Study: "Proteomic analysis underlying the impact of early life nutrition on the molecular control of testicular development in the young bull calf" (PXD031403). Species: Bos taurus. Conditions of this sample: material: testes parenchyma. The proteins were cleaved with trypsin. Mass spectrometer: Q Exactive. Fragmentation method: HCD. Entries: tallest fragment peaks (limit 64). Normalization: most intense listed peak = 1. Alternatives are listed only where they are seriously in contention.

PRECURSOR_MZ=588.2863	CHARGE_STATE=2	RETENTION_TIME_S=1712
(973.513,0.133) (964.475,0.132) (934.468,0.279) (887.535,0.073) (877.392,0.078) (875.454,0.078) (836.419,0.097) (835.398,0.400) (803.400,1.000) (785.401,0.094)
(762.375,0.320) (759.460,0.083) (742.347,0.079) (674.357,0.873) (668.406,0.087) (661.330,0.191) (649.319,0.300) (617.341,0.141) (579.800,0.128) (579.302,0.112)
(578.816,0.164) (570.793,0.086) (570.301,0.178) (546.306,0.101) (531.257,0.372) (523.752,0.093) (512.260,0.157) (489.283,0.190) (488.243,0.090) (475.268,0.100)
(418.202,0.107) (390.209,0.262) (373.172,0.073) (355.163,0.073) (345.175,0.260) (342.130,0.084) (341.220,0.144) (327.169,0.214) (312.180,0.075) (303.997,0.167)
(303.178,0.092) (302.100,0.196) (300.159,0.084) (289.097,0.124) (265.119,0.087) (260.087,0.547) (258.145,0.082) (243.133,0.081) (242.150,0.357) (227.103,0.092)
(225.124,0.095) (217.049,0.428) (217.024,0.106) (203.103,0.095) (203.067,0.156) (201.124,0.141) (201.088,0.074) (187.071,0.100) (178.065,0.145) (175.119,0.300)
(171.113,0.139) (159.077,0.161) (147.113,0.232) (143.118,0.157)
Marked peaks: 175.119 y1 | 203.067 b2 | 260.087 b3 | 300.159 int. GLE | 303.178 y3 | 345.175 a4 | 355.163 b4-H2O | 373.172 b4 | 390.209 y4 | 489.283 y5 | 617.341 y6 | 674.357 y7 | 785.401 y8-H2O | 803.400 y8 | 973.513 y10
Interpretation: SDGLEGQVSGAR
Confidence: 0.99
Elemental formula: C46H78N16O20; Calculated monoisotopic mass: 1174.5578 Da; Precursor error: +0.2 ppm; Bonds covered: 9 of 11; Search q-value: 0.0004; Protein match: 2-hydroxyacyl-CoA lyase 1 (HACL1, F1MVP8); Residues: 10-21; Species: Bos taurus; Peptide ends: one end was not made by the enzyme; Residues the ladder does not order: S1-D2, G10-A11